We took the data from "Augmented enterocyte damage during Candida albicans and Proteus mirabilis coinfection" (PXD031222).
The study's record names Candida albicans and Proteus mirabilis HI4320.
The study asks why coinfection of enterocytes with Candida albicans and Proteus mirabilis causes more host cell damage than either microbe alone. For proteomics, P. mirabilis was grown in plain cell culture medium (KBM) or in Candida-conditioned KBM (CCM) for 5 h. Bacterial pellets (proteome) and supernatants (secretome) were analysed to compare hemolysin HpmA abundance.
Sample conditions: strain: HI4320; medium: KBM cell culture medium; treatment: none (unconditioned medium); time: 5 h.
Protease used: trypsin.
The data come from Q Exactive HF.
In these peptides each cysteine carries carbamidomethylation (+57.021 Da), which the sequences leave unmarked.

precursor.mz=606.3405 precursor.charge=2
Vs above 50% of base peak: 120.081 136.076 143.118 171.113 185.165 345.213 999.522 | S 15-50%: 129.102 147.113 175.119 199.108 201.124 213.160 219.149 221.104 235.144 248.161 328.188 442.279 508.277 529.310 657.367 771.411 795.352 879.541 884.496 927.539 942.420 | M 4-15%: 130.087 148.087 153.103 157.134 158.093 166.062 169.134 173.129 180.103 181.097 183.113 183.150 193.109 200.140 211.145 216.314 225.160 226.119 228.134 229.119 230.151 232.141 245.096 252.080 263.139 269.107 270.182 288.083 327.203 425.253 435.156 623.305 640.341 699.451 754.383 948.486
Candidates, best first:
- VIDINQSPIGR	secure
Modifications: none | Precursor mass error: -0.4 ppm | Bonds covered: 8 of 10 | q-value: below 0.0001 | Species: Proteus mirabilis | Precursor neutral mass: 1210.666 Da | Residues the ladder does not order: V1-I2, P8-I9
Peaks accounted for: [(158.09, "y1-NH3"), (175.12, "y1"), (185.17, "a2"), (213.16, "b2"), (232.14, "y2"), (328.19, "b3"), (425.25, "y4-NH3"), (442.28, "y4"), (529.31, "y5"), (640.34, "y6-NH3"), (657.37, "y6"), (754.38, "y7-NH3"), (771.41, "y7"), (884.50, "y8"), (999.52, "y9")]
Probably mixed in: VAVFGDDYPTK (2+), giving y1 147.11, b2 171.11, y2 248.16, b3 270.18, y3 345.21, y4 508.28, y5 623.31, y7 795.35, y8 942.42